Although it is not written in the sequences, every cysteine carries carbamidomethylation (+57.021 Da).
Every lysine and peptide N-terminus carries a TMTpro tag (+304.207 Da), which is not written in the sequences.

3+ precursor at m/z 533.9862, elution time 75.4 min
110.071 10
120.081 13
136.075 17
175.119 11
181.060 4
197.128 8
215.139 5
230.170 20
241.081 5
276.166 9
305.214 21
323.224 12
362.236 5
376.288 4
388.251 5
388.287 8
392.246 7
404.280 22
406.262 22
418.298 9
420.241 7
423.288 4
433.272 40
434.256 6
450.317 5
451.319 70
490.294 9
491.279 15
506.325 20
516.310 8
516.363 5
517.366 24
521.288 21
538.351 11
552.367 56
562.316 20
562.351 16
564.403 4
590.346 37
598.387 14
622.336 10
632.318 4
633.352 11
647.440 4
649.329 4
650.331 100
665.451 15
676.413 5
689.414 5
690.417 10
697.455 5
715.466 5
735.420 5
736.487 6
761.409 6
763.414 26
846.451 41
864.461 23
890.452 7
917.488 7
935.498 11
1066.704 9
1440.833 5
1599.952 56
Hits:
* SEEITALTK (confidence 0.99)
PTMs: only the fixed ones | Chemical formula: C58[13C]14H124N12[15N]4O23 | Explained intensity: 50% | Backbone bonds with an ion: 8 of 8 | Taxon: Mus musculus | Residues the ladder does not order: none
Peak identities:
650.33 b3
451.32 y1
552.37 y2
1599.95 parent
846.45 b5-H2O
763.41 b4
864.46 b5
305.21 cleaved tag
521.29 b2
665.45 y3
935.50 b6
622.34 a3
197.13 int IT-H2O
917.49 b6-H2O
392.25 b1
736.49 y4
735.42 a4
215.14 int IT
647.44 y3-H2O
632.32 b3-H2O

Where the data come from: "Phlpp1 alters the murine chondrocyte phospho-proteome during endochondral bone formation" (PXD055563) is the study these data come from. The sample under study is from Mus musculus. Recorded for this sample: material: chondrocytes; extract: total protein (unenriched); fraction: 01. Protein cleavage by trypsin. Instrument of acquisition: Orbitrap Fusion Lumos.